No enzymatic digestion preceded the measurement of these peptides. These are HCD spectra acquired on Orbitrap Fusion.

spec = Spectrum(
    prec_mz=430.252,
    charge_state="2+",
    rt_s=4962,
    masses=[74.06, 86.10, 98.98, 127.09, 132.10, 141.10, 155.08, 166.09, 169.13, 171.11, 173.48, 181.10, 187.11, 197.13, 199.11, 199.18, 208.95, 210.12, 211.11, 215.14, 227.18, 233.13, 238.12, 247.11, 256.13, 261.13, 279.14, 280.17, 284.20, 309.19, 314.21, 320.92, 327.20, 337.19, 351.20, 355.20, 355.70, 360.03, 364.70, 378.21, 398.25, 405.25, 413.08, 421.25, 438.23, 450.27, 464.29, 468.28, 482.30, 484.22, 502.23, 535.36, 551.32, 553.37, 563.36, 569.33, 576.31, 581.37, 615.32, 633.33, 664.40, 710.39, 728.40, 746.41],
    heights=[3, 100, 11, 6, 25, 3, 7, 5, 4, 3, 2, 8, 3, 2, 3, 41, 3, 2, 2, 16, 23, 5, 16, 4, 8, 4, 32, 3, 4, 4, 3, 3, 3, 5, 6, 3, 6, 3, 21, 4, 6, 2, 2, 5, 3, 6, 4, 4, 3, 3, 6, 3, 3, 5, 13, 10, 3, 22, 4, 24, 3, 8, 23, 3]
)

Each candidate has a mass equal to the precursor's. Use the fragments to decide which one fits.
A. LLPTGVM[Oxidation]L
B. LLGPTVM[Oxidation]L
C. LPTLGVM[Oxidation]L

B
Tally of matched b and y ions: 9 for A, 11 for B and 7 for C.

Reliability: 0.99
Annotated peaks:
immonium T: 74.06
immonium L/I: 86.10
int(GP-CO): 127.09
y1: 132.10
int(GP): 155.08
int(LG): 171.11
int(PT-H2O): 181.10
int(PT): 199.11
a2: 199.18
y2-CH4SO: 215.14
b2: 227.18
int(GPT-H2O): 238.12
int(VM[Oxidation]): 247.11
int(GPT): 256.13
y2-H2O: 261.13
y2: 279.14
b3: 284.20
y3-CH4SO: 314.21
int(GPTV): 355.20
y3: 378.21
precursor-CH4SO++: 398.25
precursor-H2O++: 421.25
b5-H2O: 464.29
b5: 482.30
a6: 553.37
b6-H2O: 563.36
y6-CH4SO: 569.33
y5: 576.31
b6: 581.37
y6-H2O: 615.32
y6: 633.33
b7-CH4SO: 664.40
b7-H2O: 710.39
b7: 728.40
y7: 746.41